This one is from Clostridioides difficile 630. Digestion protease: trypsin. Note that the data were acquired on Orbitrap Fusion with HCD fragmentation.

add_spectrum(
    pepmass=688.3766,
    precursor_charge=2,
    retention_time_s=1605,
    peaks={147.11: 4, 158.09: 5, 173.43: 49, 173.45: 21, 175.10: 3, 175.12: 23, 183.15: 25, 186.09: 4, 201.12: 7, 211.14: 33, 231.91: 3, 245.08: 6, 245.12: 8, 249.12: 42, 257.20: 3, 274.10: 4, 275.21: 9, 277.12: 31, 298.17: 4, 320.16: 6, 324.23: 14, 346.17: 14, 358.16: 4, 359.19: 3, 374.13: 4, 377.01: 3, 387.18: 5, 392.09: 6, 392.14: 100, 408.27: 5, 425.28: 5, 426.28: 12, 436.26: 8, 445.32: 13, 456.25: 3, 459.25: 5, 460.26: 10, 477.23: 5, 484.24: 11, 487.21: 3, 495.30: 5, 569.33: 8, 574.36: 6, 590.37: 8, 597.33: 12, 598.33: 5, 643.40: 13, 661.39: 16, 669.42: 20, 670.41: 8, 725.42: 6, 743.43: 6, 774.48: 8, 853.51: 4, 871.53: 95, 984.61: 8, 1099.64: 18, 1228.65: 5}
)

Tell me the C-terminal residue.
Lysine, K.

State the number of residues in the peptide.
Peptide length = 12 residues.

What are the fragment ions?
147.11: y1, 275.21: y2, 445.32: y4, 574.36: y5, 661.39: y6, 774.48: y7, 871.53: y8, 436.26: y8(2+), 984.61: y9, 1099.64: y10, 277.12: b2, 392.14: b3, 257.20: y2-H2O, 853.51: y8-H2O, 374.13: b3-H2O, 487.21: b4-H2O, 249.12: a2, 183.15: int. LP-CO, 201.12: int. IS, 211.14: int. LP, 245.08: int. ED, 274.10: int. SEG, 298.17: int. PIS, 324.23: int. LPI, 358.16: int. EDL, 484.24: int. PISEG

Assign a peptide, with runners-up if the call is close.
- FEDLPISEGIKK 0.99

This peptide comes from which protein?
ATP-dependent RNA helicase CshA (CD630_07610, Q189V7), residues 6 to 17.

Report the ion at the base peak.
m/z: 392.14 | Ion: b3 | Description: the first 3 residues (FED), charge 1+

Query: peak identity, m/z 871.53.
m/z 871.53 = y8; the last 8 residues (PISEGIKK), charge 1+.

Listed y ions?
y1, y2, y4, y5, y6, y7, y8, y9 and y10.